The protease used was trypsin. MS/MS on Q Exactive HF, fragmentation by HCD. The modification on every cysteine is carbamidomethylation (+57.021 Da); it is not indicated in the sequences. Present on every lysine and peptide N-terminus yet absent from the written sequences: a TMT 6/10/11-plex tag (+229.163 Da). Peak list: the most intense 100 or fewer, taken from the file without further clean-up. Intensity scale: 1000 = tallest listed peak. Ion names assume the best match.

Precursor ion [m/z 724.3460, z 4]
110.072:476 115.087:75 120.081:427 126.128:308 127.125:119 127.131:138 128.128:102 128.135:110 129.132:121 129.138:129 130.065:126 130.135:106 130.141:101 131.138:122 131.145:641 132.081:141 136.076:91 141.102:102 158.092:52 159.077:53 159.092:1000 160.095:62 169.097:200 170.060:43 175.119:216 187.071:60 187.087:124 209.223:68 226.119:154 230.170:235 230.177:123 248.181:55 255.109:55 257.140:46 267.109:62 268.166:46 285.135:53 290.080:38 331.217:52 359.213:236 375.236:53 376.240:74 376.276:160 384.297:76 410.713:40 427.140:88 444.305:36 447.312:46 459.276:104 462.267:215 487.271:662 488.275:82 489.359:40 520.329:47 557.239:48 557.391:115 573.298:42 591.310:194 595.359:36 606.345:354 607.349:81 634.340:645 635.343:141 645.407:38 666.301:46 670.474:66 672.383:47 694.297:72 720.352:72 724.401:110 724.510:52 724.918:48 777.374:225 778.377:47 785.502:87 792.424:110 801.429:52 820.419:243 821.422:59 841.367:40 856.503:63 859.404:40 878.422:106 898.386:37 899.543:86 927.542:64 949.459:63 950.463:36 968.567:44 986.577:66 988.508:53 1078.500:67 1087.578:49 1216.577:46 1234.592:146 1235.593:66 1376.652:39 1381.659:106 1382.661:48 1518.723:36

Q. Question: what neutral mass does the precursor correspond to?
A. 2893.355 Da, the result of (m/z minus 1.00728) times 4.

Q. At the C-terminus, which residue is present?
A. Arginine, i.e. R.

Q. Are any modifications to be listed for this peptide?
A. No reportable modification.

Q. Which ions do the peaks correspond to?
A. y(1) (175.119); y(3) (375.236); y(4) (462.267); y(5) (591.310); y(6) (720.352); y(7) (777.374); y(8) (878.422); y(9) (949.459); y(10) (1078.500); y(12) (1234.592); y(13) (1381.659); y(14) (1518.723); b(1) (359.213); b(2) (487.271); b(3) (634.340); b(4) (820.419); b(6) (988.508); b(7) (1087.578); b(9) (1376.652); b(12)²⁺ (859.404); y(1)-NH3 (158.092); y(5)-H2O (573.298); y(12)-H2O (1216.577); a(1) (331.217); a(2) (459.276); a(3) (606.345); a(4) (792.424); internal-PA-CO (141.102); internal-TG (159.077); internal-PA (169.097); internal-GE (187.071); internal-HF-CO (257.140); internal-EH (267.109); internal-PAV (268.166); internal-HF (285.135); internal-CE (290.080); internal-CEH (427.140); internal-PAVCE (557.239); internal-PAVCEH (694.297); imm. H (110.072); imm. F (120.081); imm. W (159.092); cleaved tag (230.170); reporter ion (126.128); reporter ion (127.125); reporter ion (127.131); reporter ion (128.128); reporter ion (128.135); reporter ion (129.132); reporter ion (129.138); reporter ion (130.135); reporter ion (130.141); reporter ion (131.138); reporter ion (131.145); imm. W+i (160.095); b(2)+i (488.275); a(3)+i (607.349); b(3)+i (635.343); y(7)+i (778.377); b(4)+i (821.422); y(9)+i (950.463); y(12)+i (1235.593); y(13)+i (1382.661)

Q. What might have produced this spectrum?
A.
- EQFWPAVCEHFGVEATGEESSIR (0.99)

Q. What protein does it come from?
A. NADPH--cytochrome P450 reductase (POR, P16435), residues 221 to 243.

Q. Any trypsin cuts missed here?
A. No, none.

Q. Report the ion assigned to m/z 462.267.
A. You are looking at y(4) at m/z 462.267, which corresponds to the last 4 residues (SSIR), charge 1+.